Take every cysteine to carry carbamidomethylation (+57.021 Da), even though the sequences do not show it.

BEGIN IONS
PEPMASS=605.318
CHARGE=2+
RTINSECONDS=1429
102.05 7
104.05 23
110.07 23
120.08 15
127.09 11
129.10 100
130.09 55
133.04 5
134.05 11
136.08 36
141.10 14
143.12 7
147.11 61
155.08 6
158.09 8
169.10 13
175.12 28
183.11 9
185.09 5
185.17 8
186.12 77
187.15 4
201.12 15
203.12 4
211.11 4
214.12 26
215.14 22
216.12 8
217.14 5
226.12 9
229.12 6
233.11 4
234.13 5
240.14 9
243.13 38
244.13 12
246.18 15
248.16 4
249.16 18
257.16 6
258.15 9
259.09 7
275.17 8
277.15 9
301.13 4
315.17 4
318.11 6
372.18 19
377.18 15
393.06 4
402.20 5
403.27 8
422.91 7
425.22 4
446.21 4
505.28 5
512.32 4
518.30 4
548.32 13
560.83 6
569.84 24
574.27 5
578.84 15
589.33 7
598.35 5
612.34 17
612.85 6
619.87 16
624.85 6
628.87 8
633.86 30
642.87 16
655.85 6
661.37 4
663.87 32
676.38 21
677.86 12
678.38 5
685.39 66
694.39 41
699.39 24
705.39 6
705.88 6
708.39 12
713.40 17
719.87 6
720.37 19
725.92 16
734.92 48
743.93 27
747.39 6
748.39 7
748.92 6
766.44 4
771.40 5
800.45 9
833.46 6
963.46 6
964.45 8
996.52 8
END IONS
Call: NVYIMADKQK
Certainty: 99%
Close rivals: none close
Molecular formula: C53H88N14O16S; Theoretical neutral mass: 1208.6223 Da; Bonds covered: 8 of 9; Protein: Green fluorescent protein (GFP, P42212); Protein's organism: Aequorea victoria; Order not fixed by the main ion series: N1-V2
Peak labels:
- 147.11: y1
- 275.17: y2
- 403.27: y3
- 518.30: y4
- 589.33: y5
- 720.37: y6
- 833.46: y7
- 996.52: y8
- 214.12: b2
- 377.18: b3
- 129.10: y1-H2O
- 130.09: y1-NH3
- 257.16: y2-H2O
- 258.15: y2-NH3
- 186.12: a2
- 315.17: int. ADK
- 318.11: int. MAD
- 104.05: imm. M
- 136.08: imm. Y

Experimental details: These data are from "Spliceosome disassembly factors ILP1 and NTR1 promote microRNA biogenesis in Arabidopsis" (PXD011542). Sampled organism(s): Arabidopsis thaliana. Recorded for this sample: material: flowers; genotype: 35S-GFP transgenic; treatment: pull-down with GFP bait (control); extract: GFP-Trap immunoprecipitate. Proteins were cut into peptides with trypsin. Acquired on LTQ Orbitrap Elite with HCD.